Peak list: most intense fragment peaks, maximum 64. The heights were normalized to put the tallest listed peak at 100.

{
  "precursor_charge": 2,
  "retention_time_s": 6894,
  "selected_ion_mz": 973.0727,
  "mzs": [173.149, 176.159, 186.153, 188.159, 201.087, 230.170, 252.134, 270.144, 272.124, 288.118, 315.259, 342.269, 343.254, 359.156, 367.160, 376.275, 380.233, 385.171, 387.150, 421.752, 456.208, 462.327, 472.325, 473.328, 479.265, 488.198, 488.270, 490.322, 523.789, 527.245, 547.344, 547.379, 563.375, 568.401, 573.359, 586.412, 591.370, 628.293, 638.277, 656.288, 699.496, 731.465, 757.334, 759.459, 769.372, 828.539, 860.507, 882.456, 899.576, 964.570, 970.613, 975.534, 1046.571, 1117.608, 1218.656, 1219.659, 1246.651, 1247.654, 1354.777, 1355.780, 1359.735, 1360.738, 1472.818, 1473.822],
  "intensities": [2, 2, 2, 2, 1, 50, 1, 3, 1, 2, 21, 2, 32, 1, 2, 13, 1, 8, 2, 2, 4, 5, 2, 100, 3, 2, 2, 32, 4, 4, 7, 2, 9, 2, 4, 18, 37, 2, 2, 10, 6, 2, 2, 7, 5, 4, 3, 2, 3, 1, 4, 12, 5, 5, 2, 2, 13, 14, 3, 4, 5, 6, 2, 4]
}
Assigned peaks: y1 (376.275), y2 (473.328), y3 (586.412), y4 (699.496), y5 (828.539), y6 (899.576), y7 (970.613), y11 (1354.777), b1 (343.254), b2 (490.322), b3 (591.370), b5 (759.459), b6 (860.507), b7 (975.534), b8 (1046.571), b9 (1117.608), b10 (1246.651), b11 (1359.735), b12 (1472.818), y3-H2O (568.401), b3-H2O (573.359), a1 (315.259), a2 (462.327), a3 (563.375), a5 (731.465), a10 (1218.656), internal AE (201.087), internal TPA-H2O (252.134), internal TPA (270.144), internal AAE (272.124), internal ATD (288.118), internal ATDA (359.156), internal PATD (385.171), internal DAAE (387.150), internal PATDA (456.208), internal PATDAA (527.245), tag ion (230.170), a10+i (1219.659), b10+i (1247.654), y11+i (1355.780), b11+i (1360.738), b12+i (1473.822)
Possible identities:
- (tmt)-IFTPATDAAEILPK(tmt) [99%]
PTMs: a TMT 6/10/11-plex tag on the N-terminus and a TMT 6/10/11-plex tag on K14
Elemental formula: C85[13C]8H151N17[15N]2O25
Calculated mass: 1944.1338 Da
Error: -1.5 ppm
Explained intensity: 88%
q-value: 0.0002

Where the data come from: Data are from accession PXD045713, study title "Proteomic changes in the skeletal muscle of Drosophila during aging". This sample is of Drosophila melanogaster origin. Experimental condition: run type: fraction series; strain: w1118; material: thorax (skeletal muscle), male; mixed conditions: age 1 week and 8 weeks; fraction: 2. Protein digestion was performed with trypsin. Instrument: Orbitrap Fusion; fragmentation: HCD.